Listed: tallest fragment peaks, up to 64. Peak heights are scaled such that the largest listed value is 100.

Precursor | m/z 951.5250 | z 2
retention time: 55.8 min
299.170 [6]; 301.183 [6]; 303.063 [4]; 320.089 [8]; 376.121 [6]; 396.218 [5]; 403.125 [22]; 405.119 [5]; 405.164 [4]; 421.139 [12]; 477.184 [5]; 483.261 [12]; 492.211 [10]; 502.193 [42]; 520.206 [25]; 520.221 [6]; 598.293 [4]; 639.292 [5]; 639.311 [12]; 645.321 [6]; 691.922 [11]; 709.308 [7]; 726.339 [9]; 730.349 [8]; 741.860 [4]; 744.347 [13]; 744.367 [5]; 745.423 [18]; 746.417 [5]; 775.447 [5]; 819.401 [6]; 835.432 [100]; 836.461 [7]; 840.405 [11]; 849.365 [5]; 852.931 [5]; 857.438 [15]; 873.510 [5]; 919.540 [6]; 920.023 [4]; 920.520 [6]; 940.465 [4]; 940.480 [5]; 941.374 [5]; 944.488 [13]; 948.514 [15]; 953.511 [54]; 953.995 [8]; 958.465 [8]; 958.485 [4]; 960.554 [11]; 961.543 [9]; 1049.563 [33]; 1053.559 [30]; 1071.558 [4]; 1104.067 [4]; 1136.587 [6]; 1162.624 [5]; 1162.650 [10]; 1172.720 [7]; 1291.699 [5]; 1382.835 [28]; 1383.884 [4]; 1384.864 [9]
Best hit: [+57.0215]-DM[+15.9949]TVPILVSKPPVFTGK (tentative)
Marked peaks: 502.193 is b4-H2O | 1382.835 is y13 | 520.206 is b4 | 403.125 is b3-H2O | 745.423 is y7 | 421.139 is b3 | 691.922 is y13++ | 960.554 is y9 | 492.211 is a4 | 730.349 is b6 | 320.089 is b2 | 1172.720 is y11 | 873.510 is y8

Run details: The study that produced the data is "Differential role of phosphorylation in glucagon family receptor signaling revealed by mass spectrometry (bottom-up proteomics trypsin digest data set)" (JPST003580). Sample: Homo sapiens. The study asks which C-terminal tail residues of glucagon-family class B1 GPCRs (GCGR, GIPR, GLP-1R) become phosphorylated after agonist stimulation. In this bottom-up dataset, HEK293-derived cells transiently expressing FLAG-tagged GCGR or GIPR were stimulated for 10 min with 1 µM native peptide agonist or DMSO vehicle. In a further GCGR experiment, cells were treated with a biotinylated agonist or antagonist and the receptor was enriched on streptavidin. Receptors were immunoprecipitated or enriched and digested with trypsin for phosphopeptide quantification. Sample conditions: strain: FreeStyle 293-F; material: cells; treatment: biotinylated GCGR antagonist; dose: 1 µM; time: 10 min. The protease used was trypsin.